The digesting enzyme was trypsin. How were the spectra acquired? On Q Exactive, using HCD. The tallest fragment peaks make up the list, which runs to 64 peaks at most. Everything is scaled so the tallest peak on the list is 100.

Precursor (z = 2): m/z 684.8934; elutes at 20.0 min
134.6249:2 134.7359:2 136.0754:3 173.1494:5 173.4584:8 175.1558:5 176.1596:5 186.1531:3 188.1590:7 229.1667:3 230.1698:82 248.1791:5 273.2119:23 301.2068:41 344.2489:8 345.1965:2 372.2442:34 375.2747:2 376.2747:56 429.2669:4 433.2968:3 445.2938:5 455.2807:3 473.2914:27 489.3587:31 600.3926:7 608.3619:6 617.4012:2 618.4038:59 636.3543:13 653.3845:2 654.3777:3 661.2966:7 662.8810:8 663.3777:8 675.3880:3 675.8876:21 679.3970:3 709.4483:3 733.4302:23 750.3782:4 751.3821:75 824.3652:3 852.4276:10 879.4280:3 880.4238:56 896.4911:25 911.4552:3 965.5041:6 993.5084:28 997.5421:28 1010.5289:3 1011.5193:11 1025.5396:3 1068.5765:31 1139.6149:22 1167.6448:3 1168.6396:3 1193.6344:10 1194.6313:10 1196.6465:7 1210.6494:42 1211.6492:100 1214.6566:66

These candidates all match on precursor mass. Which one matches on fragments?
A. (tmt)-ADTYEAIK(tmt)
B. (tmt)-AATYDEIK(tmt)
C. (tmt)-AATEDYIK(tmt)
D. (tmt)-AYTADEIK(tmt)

(tmt)-AATYDEIK(tmt) (B).

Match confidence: 99%
Matched peaks: 376.27 = y1, 489.36 = y2, 618.40 = y3, 733.43 = y4, 896.49 = y5, 997.54 = y6, 1068.58 = y7, 301.21 = b1, 372.24 = b2, 473.29 = b3, 636.35 = b4, 751.38 = b5, 880.42 = b6, 993.51 = b7, 600.39 = y3-H2O, 455.28 = b3-H2O, 273.21 = a1, 344.25 = a2, 445.29 = a3, 608.36 = a4, 852.43 = a6, 675.89 = prec-H2O++, 136.08 = Imm-Y, 230.17 = whole tag
Looks chimeric with: (tmt)-DGGSDYLGK(tmt)/2 at m/z 685.37, with 433.30 = y2, 661.30 = b5, 709.45 = y4, 824.37 = b6, 1025.54 = y8